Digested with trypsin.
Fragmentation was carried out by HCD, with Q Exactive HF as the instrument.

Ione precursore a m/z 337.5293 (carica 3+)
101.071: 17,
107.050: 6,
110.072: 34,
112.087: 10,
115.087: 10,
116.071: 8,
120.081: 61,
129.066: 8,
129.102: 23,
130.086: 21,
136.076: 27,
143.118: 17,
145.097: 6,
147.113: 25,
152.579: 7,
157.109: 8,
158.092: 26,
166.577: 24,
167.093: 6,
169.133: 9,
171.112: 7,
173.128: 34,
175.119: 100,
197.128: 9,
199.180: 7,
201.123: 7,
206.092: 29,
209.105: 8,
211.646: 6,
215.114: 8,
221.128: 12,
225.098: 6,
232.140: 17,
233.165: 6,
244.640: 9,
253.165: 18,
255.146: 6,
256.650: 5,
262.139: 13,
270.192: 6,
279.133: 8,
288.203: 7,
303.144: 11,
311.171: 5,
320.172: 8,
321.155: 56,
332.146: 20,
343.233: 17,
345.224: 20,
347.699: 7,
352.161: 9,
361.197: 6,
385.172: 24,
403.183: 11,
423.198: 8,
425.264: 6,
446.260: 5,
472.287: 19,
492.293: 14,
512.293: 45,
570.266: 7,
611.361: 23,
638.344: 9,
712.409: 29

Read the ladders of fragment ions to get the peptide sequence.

With a charge of 3+, the precursor at m/z 337.5293 amounts to 1009.566 Da as a neutral molecule.

y ladder as read from the C-terminus, with water plus a proton (19.018) as the base:
y1 175.119: +156.101 = R
y2 288.203: +113.084 = L/I
y3 425.264: +137.061 = H
y4 512.293: +87.029 = S
y5 611.361: +99.068 = V
y6 712.409: +101.048 = T
Subtract the last y ion from the whole peptide (MH+): 298.16 = residues left unassigned

Partial sequence: (298.16 Da)TVSHLR. I and L are not distinguished.

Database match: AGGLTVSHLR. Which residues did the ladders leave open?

The gap of 298.16 is AGGL, calculated 298.164.
Whole peptide: calculated 1009.567 Da, measured 1009.566.

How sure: confident
Fragment ions: {"y1": 175.119, "y4": 512.293, "imm H": 110.072, "y6": 712.409, "a3": 158.092, "y5": 611.361, "a2": 101.071, "imm R-NH3": 112.087, "b2": 129.066, "y1-H2O": 157.109, "y6-H2O(2+)": 347.699, "y2": 288.203, "y3": 425.264, "y2-H2O": 270.192, "y4(2+)": 256.650}